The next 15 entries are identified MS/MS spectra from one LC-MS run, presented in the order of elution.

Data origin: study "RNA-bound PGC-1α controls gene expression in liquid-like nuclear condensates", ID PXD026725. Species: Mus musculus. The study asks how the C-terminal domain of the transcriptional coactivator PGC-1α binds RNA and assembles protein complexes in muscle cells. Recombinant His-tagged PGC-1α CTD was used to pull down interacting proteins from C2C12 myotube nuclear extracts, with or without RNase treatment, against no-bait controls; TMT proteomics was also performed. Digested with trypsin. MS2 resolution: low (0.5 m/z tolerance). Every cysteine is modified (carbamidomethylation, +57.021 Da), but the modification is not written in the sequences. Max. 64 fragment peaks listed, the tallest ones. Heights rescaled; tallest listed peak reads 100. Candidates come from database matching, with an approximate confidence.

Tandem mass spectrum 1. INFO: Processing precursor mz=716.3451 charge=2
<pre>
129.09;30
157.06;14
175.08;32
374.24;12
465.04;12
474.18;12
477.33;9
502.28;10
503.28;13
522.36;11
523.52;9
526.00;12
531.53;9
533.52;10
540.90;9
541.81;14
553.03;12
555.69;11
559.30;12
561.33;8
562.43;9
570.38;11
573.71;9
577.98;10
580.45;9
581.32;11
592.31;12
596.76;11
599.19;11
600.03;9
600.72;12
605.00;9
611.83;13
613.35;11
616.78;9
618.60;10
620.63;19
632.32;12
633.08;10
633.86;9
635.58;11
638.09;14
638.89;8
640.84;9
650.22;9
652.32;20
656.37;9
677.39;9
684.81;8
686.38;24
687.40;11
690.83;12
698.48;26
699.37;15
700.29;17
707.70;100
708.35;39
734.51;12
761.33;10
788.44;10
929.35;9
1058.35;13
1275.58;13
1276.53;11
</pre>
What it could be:
1. RPSSGGEEEEKAR (99%)
From protein: Cell cycle and apoptosis regulator protein 2 (Ccar2, Q8VDP4)
Position in protein: 623-635
Peak identities:
129.09	a1
157.06	y1-H2O
175.08	y1
374.24	y3
474.18	y8^2
503.28	y4
632.32	y5
707.70	precursor-H2O^2
761.33	y6
929.35	b9
1058.35	b10
1275.58	y12
1276.53	y12 iso1

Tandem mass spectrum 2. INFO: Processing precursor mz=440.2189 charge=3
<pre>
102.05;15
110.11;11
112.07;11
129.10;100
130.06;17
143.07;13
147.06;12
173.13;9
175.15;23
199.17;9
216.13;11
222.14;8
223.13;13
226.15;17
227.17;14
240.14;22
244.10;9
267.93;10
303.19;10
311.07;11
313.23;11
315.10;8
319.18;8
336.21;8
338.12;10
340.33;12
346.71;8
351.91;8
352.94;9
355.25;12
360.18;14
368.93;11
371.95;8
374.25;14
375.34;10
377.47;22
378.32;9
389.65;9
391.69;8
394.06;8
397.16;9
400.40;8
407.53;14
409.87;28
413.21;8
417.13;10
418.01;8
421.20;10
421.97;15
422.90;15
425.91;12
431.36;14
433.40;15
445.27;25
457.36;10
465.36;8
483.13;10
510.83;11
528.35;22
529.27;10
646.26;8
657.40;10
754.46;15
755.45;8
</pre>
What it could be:
1. EKNEPEM(ox)AAKR (99%)
From protein: Alpha-2-macroglobulin receptor-associated protein (Lrpap1, P55302)
Position in protein: 41-51
Peak identities:
102.05	a1
129.10	b2^2
175.15	y1
240.14	b2-H2O
303.19	y2
374.25	y3
409.87	y7^2
445.27	y4

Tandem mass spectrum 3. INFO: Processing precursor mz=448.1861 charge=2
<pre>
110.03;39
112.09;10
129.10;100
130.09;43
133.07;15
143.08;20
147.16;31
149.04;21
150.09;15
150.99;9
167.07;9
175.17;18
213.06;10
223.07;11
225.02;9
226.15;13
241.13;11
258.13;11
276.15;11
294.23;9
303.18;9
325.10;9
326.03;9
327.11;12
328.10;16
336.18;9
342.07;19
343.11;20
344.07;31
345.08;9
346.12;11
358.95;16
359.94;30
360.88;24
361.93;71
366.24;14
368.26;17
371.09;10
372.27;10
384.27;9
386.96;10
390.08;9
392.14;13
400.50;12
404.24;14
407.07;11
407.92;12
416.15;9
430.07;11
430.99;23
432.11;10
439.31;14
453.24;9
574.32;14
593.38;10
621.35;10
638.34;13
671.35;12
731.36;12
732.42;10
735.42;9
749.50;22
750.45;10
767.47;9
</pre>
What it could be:
1. CPSM(ox)GAEK (99%)
From protein: Glycylpeptide N-tetradecanoyltransferase 1 (Nmt1, O70310)
Position in protein: 483-490
Peak identities:
129.10	y1-H2O
133.07	a1
147.16	y1
258.13	b2
276.15	y2
327.11	b3-H2O
404.24	y4
439.31	precursor-H2O^2
638.34	y6
731.36	b7-H2O
735.42	y7

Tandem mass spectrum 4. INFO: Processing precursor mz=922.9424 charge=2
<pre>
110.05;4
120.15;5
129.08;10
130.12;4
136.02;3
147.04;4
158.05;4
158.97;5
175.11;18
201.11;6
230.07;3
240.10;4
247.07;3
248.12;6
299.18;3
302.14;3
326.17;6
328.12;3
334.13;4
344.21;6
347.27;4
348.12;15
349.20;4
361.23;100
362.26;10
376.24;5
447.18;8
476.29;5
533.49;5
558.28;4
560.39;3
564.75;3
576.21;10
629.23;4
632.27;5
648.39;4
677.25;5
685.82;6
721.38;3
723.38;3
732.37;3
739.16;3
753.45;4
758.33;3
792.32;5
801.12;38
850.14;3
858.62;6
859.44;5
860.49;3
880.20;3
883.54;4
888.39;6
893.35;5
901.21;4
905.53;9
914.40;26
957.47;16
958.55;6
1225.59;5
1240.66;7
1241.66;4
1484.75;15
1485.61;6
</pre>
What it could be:
1. EDTEKERPVEVGDWR (99%)
From protein: Troponin I, slow skeletal muscle (Tnni1, Q9WUZ5)
Position in protein: 148-162
Peak identities:
158.05	y1-NH3
158.97	immonium W
175.11	y1
328.12	b3-H2O
344.21	y2-NH3
361.23	y2
362.26	y2 iso1
447.18	a4
476.29	y3
632.27	y5
732.37	b6
801.12	y13^2
888.39	b7
957.47	y8
958.55	y8 iso1
1225.59	y10-NH3
1484.75	b13
1485.61	b13 iso1

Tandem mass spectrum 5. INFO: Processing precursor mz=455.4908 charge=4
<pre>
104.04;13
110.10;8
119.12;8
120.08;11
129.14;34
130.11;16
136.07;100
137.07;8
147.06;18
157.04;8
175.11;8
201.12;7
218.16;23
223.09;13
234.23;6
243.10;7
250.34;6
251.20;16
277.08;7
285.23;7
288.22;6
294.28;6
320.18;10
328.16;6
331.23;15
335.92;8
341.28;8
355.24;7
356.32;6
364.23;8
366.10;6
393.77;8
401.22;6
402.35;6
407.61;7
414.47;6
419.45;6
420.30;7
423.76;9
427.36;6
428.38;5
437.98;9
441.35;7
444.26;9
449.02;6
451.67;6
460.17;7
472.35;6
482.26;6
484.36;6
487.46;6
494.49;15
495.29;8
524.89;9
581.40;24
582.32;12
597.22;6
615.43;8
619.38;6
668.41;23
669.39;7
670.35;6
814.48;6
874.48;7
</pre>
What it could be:
1. KKALSSMGANYSSYLAK (99%)
From protein: Troponin T, fast skeletal muscle (Tnnt3, Q9QZ47)
Position in protein: 158-174
Peak identities:
104.04	immonium M
129.14	y1-H2O or b2^2
136.07	immonium Y
147.06	y1
201.12	y2-NH3
218.16	y2
331.23	y3
437.98	b9^2
441.35	b4
581.40	y5
582.32	y5 iso1
615.43	b6
668.41	y6
669.39	y6 iso1
874.48	b9

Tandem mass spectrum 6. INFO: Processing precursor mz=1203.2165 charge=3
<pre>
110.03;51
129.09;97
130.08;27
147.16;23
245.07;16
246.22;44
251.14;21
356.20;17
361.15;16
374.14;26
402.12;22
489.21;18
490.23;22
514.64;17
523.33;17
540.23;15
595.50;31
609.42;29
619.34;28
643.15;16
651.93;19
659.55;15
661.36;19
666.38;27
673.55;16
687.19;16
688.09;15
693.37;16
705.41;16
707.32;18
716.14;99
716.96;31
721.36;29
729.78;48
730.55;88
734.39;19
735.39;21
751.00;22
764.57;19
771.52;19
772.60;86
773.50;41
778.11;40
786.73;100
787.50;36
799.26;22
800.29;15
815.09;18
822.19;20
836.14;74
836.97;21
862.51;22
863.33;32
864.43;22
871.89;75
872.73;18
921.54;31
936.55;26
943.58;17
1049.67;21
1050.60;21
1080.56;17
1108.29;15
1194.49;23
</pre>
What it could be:
1. LKCGSGPVHISGQHLVAVEEDAESEDEDEEDVK (99%)
From protein: Nucleophosmin (Npm1, Q61937)
Position in protein: 102-134
Peak identities:
110.03	immonium H
129.09	y1-H2O
147.16	y1
246.22	y2
361.15	y3
402.12	b3
490.23	y4
619.34	y5
661.36	b13^2
729.78	b14^2
734.39	y6
786.73	b15^2
836.14	b16^2
862.51	b17-H2O^2
863.33	y7
864.43	y7 iso1
871.89	b17^2
936.55	b9
1049.67	b10
1194.49	y10

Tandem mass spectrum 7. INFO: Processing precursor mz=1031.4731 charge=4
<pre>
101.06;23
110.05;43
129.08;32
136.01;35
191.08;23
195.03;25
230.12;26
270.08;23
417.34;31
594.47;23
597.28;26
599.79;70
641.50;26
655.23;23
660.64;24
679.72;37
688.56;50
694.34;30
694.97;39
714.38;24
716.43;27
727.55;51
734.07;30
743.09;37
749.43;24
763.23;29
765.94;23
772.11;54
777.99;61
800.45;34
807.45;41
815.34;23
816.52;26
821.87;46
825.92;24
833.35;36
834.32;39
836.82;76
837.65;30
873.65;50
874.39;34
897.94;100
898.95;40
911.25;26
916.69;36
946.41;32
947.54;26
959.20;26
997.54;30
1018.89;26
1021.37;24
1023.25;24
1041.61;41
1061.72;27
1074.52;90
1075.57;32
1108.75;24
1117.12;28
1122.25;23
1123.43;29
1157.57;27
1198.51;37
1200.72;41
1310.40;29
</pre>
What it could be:
1. HGTTHSLVIHDVRPEDQGTYSCQAGQDSADTQLLVDGD (90%)
Peak identities:
110.05	immonium H
136.01	immonium Y
191.08	y2
195.03	b2
417.34	b8^2
599.79	b11^2
716.43	b7-H2O
727.55	b13^2
777.99	b21^3
815.34	b8-H2O
833.35	b8
916.69	b25^3
946.41	b9
959.20	b26^3
997.54	b27^3
1122.25	b31^3 or b20^2
1198.51	b11
1310.40	b23^2 or y36^3

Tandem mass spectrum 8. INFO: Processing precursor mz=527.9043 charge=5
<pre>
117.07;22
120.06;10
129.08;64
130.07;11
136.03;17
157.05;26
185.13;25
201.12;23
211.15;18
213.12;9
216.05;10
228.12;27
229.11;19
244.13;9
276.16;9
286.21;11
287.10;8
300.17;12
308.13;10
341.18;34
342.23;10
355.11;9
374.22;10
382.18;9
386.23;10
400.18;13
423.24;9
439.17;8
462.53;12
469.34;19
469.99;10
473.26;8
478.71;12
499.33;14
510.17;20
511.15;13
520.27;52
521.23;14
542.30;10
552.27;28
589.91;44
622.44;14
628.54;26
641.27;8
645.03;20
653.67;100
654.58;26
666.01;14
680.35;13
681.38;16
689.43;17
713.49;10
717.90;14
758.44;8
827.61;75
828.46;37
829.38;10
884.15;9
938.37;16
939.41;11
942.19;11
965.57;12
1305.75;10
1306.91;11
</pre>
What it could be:
1. IASQVAALDLGYKPGVEAIRKNPPK (99%)
From protein: NADH-ubiquinone oxidoreductase 75 kDa subunit, mitochondrial (Ndufs1, Q91VD9)
Position in protein: 519-543
Peak identities:
129.08	y1-H2O
136.03	immonium Y
157.05	a2
185.13	b2
228.12	y4^2
244.13	y2
341.18	y3
382.18	b4-H2O
400.18	b4
462.53	y8^2
499.33	b5
520.27	b11^2
542.30	a6
552.27	b6-H2O or y15^3
589.91	y16^3
641.27	b7
653.67	y12^2
666.01	b13^2 or y18^3
717.90	y13^2
827.61	y15^2
965.57	b10-NH3
1305.75	y12

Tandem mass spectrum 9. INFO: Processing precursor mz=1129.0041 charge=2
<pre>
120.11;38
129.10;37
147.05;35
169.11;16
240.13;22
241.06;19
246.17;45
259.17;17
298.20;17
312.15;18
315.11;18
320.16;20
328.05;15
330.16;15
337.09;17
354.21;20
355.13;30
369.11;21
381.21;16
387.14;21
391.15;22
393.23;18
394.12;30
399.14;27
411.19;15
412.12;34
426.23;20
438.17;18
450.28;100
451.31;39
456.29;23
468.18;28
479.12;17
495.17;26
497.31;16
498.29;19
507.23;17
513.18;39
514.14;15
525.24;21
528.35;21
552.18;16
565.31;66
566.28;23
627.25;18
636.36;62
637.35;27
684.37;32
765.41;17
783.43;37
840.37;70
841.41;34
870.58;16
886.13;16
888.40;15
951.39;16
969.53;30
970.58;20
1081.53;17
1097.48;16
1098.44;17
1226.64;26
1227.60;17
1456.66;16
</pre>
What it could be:
1. GGGSGGGTGGGVTEEQEGFADGFVK (99%)
From protein: Transcription factor JunB (Junb, P09450)
Position in protein: 114-138
Peak identities:
120.11	immonium F
129.10	y1-H2O
147.05	y1
246.17	y2
259.17	b4
298.20	b5-H2O
355.13	b6-H2O
393.23	y3
412.12	b7-H2O
450.28	y4
451.31	y4 iso1
513.18	b8-H2O
514.14	b8-H2O iso1
565.31	y5
566.28	y5 iso1
627.25	b10-H2O
636.36	y6
637.35	y6 iso1
684.37	b11-H2O
765.41	y7-H2O
783.43	y7
840.37	y8
841.41	y8 iso1
951.39	y9-H2O
969.53	y9
970.58	y9 iso1
1097.48	y10
1226.64	y11
1227.60	y11 iso1
1456.66	y13

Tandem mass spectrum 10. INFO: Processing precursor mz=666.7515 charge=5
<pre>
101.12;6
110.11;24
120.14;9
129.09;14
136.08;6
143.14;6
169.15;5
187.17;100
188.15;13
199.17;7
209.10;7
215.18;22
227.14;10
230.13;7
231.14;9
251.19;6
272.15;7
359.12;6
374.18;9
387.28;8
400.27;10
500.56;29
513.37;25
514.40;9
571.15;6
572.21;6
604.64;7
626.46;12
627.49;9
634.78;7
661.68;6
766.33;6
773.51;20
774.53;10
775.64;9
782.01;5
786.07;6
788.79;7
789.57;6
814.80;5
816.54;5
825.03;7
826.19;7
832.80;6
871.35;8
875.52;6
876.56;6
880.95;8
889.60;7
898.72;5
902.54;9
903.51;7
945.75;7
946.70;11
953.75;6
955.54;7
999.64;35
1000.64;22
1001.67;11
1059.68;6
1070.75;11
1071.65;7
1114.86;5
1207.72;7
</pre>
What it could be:
1. TLEETQTYHGKLNEDHLLHAPEFIIKPR (90%)
From protein: Myomesin-1 (Myom1, Q62234)
Position in protein: 238-265
Peak identities:
110.11	immonium H
120.14	immonium F
136.08	immonium Y
187.17	a2
215.18	b2
272.15	y2
387.28	y6^2
400.27	y3
500.56	y8^2
513.37	y4
514.40	y4 iso1
626.46	y5
773.51	y6
774.53	y6 iso1
786.07	y13^2
902.54	y7
999.64	y8
1000.64	y8 iso1
1070.75	y9
1071.65	y9 iso1
1207.72	y10

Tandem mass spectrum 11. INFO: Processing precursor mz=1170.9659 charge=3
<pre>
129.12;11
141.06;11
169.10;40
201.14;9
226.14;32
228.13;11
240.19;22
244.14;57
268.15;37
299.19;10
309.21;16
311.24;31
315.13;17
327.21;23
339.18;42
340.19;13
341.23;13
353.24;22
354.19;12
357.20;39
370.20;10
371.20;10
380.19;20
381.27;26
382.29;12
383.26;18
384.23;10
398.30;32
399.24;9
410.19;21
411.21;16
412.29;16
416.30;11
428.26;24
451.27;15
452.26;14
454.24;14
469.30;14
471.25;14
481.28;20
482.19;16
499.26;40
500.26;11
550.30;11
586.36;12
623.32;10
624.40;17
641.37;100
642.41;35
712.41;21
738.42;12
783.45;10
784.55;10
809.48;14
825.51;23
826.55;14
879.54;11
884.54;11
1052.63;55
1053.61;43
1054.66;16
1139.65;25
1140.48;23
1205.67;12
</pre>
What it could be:
1. ENLAAPAVLPVSSKSPAAPAAASASLSPATAAPQTAPK (90%)
From protein: Nascent polypeptide-associated complex subunit alpha, muscle-specific form (Naca, P70670)
Position in protein: 1633-1670
Peak identities:
129.12	y1-H2O
226.14	y2-H2O or b2-H2O
244.14	b2 or y2
315.13	y3
339.18	b3-H2O
357.20	b3
398.30	y4-H2O
410.19	b4-H2O
416.30	y4
428.26	b4
471.25	a5
481.28	b5-H2O
499.26	b5
500.26	b5 iso1
624.40	y6-NH3
641.37	y6
642.41	y6 iso1
712.41	y7
738.42	a8
783.45	y8
879.54	b9
884.54	y9
1052.63	y11
1053.61	y11 iso1
1139.65	y12

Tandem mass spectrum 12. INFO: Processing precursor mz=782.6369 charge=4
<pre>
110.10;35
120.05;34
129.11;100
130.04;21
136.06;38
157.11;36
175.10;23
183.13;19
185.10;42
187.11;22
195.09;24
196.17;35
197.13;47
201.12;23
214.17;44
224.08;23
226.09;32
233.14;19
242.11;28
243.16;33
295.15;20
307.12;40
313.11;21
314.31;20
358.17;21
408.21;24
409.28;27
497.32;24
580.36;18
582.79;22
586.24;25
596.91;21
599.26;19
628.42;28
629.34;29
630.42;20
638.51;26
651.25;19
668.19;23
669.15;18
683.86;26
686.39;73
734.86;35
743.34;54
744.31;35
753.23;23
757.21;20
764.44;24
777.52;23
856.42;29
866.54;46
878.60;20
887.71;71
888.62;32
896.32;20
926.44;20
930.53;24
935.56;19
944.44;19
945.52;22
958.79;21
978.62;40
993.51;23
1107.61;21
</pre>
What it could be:
1. QLALETIDINKDPYFMKNHLGSYECK (99%)
From protein: Splicing factor 3A subunit 2 (Sf3a2, Q62203)
Position in protein: 32-57
Peak identities:
110.10	immonium H
120.05	immonium F
129.11	y1-H2O
136.06	immonium Y
214.17	a2
224.08	b2-H2O
242.11	b2
295.15	b3-H2O
307.12	y2
313.11	b3
408.21	b4-H2O
409.28	b4-NH3
497.32	y8^2
599.26	y4
628.42	a6
683.86	y11^2
686.39	y5
743.34	y6
856.42	y7
866.54	b8-H2O
878.60	y14-H2O^2
887.71	y14^2
993.51	y8
1107.61	y9

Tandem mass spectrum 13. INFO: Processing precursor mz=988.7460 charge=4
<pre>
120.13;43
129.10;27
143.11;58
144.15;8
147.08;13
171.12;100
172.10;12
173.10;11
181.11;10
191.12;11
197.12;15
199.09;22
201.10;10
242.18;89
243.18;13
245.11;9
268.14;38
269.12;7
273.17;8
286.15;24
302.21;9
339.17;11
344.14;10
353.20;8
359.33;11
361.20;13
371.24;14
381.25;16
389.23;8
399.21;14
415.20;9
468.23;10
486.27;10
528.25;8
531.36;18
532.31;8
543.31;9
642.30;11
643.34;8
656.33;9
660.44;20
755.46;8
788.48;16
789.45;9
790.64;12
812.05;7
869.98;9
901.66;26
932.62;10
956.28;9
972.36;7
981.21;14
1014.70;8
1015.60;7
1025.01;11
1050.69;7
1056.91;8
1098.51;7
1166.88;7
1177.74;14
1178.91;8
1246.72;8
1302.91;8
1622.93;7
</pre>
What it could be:
1. GIAFPTSISVNNCVCHFSPLKSDQDYILKEGDLVK (99%)
From protein: Proliferation-associated protein 2G4 (Pa2g4, P50580)
Position in protein: 73-107
Peak identities:
120.13	immonium F
129.10	y1-H2O
143.11	a2
147.08	y1
171.12	b2
242.18	b3
359.33	y3
371.24	b4-H2O
389.23	b4
468.23	b5-H2O
486.27	b5
531.36	y5
532.31	y5 iso1
642.30	y6-H2O
656.33	b7-H2O
660.44	y6
788.48	y7
789.45	y7 iso1
812.05	y14^2
901.66	y8
932.62	y16^2
981.21	y17^2
1014.70	y9
1025.01	y18^2
1166.88	y20^2
1177.74	y10
1178.91	y10 iso1
1246.72	y21^2
1622.93	y14

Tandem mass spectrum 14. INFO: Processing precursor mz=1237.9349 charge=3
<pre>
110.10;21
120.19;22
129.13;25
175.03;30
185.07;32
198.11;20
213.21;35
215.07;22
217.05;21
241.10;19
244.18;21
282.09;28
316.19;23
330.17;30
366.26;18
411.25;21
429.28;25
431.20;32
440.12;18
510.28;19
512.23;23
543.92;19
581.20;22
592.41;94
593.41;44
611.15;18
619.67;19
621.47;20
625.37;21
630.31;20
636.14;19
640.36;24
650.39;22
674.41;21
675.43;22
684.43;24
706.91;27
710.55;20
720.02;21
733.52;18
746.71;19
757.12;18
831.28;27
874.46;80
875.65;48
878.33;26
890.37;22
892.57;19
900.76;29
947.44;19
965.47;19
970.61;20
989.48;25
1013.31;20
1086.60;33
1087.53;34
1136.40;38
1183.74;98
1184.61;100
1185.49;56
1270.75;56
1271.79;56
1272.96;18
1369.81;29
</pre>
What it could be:
1. LVSELTPLTVHEGDDATFQCEVSPPDAEVTWLR (90%)
From protein: Obscurin-like protein 1 (Obsl1, D3YYU8)
Position in protein: 1270-1302
Peak identities:
110.10	immonium H
120.19	immonium F
175.03	y1
185.07	a2
213.21	b2
411.25	b4-H2O
429.28	b4
543.92	y9^2
592.41	y10^2
625.37	b6-H2O
636.14	y11^2
674.41	y5
746.71	b14^2
874.46	y7
875.65	y7 iso1
890.37	b17^2
989.48	y8
1086.60	y9
1183.74	y10
1270.75	y11
1271.79	y11 iso1
1369.81	y12

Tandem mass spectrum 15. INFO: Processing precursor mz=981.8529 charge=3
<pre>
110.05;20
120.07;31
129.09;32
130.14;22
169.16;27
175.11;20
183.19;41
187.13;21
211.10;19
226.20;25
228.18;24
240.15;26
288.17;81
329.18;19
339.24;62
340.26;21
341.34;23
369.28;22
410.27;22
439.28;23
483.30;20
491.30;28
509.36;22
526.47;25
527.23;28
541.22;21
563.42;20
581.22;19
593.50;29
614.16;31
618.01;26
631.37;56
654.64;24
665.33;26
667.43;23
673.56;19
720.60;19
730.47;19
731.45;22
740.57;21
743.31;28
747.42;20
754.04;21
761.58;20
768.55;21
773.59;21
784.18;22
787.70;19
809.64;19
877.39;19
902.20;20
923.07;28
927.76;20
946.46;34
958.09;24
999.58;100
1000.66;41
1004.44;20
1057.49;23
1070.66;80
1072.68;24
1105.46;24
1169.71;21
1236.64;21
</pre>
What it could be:
1. VNHMPSTVDVATALPLQVAPTAVPMDLR (90%)
From protein: Histone deacetylase 4 (Hdac4, Q6NZM9)
Position in protein: 25-52
Peak identities:
110.05	immonium H
175.11	y1
288.17	y2
491.30	b9^2
631.37	y5
730.47	y6
999.58	y9
1000.66	y9 iso1
1070.66	y10
1169.71	y11